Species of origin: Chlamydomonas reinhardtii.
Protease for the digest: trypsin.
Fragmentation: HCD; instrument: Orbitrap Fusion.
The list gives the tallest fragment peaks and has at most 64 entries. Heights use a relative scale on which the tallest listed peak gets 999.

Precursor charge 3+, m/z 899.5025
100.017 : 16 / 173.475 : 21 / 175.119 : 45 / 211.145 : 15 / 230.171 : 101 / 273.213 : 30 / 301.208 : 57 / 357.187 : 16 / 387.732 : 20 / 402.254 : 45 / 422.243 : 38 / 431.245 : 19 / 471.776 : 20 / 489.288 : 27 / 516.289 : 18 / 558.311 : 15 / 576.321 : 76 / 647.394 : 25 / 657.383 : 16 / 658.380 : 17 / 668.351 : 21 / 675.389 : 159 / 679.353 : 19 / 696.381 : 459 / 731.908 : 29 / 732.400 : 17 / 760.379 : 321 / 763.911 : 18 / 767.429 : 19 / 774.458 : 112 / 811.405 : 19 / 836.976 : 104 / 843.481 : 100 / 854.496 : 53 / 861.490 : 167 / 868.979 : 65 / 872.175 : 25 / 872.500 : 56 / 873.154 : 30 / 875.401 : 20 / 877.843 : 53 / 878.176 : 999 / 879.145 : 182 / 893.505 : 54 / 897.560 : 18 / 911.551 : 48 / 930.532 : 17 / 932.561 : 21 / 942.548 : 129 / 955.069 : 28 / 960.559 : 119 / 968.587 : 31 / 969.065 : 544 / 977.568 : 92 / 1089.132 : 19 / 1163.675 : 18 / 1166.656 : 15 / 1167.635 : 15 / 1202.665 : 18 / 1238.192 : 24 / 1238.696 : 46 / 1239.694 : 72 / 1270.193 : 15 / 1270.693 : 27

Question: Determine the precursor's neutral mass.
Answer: It is 2695.486 Da, since (m/z − 1.00728) × 3 gives that value.

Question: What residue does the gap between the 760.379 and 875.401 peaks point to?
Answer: The peaks are 115.022 apart, matching aspartate (D) with residue mass 115.027.

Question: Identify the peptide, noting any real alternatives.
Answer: [TMT6plex]-ATSSVVSVPIFFK[TMT6plex]DPM[Oxidation]NINR
Reliability: 0.99

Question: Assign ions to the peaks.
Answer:
m/z 175.119: y1+
m/z 516.289: y4+
m/z 760.379: y6+
m/z 875.401: y7+
m/z 763.911: y10++
m/z 868.979: y12++
m/z 301.208: b1+
m/z 402.254: b2+
m/z 489.288: b3+
m/z 576.321: b4+
m/z 675.389: b5+
m/z 774.458: b6+
m/z 861.490: b7+
m/z 960.559: b8+
m/z 911.551: b13++
m/z 969.065: b14++
m/z 696.381: y6-CH4SO+
m/z 811.405: y7-CH4SO+
m/z 731.908: y10-CH4SO++
m/z 836.976: y12-CH4SO++
m/z 558.311: b4-H2O+
m/z 657.383: b5-H2O+
m/z 843.481: b7-H2O+
m/z 942.548: b8-H2O+
m/z 273.213: a1+
m/z 647.394: a5+
m/z 932.561: a8+
m/z 893.505: parent-H2O+++
m/z 211.145: internal PI
m/z 767.429: internal FFK[TMT6plex]D
m/z 977.568: internal PIFFK[TMT6plex]D
m/z 230.171: intact tag